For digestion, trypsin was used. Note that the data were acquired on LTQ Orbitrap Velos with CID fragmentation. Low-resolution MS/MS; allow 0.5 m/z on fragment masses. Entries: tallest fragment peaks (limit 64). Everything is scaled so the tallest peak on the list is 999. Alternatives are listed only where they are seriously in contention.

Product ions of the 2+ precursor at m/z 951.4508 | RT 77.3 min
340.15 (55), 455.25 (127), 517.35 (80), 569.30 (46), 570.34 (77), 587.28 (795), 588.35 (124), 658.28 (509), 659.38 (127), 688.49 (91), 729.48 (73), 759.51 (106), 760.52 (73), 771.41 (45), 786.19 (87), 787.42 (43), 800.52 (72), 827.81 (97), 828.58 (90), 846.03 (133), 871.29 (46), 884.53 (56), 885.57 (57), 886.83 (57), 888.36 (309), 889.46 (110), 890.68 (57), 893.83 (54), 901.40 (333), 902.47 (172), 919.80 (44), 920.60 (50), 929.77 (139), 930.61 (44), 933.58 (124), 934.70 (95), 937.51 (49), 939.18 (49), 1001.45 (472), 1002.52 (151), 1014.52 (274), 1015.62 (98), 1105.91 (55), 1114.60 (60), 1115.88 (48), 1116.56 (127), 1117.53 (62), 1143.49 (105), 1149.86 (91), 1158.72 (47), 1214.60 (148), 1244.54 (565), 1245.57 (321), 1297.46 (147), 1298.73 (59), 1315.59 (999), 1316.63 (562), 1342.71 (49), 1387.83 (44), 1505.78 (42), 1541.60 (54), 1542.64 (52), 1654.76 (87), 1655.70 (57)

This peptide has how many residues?
A total of 16 residues.

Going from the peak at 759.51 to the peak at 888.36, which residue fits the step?
The interval measures 128.85 and matches glutamate (E), residue mass 129.04.

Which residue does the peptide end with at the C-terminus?
N (asparagine).

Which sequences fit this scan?
- IWM[+15.9949]LQAELDQAPEIDN (very strong)

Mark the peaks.
y5-H2O at 569.30, y5-NH3 at 570.34, y5 at 587.28, y5 M+1 at 588.35, y6 at 658.28, y6 M+1 at 659.38, b5 at 688.49, b6 at 759.51, y7 at 786.19, b7-NH3 at 871.29, b7 at 888.36, b7 M+1 at 889.46, y8 at 901.40, y8 M+1 at 902.47, b8 at 1001.45, b8 M+1 at 1002.52, y9 at 1014.52, y9 M+1 at 1015.62, b9 at 1116.56, b9 M+1 at 1117.53, y10 at 1143.49, y11 at 1214.60, b10 at 1244.54, b10 M+1 at 1245.57, b11-NH3 at 1298.73, b11 at 1315.59, b11 M+1 at 1316.63, y12 at 1342.71, b13 at 1541.60, b13 M+1 at 1542.64, b14 at 1654.76, b14 M+1 at 1655.70

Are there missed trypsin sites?
No, none.

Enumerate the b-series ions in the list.
b5, b6, b7, b8, b9, b10, b11, b13 and b14.

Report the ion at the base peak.
m/z 1315.59 corresponds to b11, i.e. the first 11 residues (IWMLQAELDQA), charge 1+.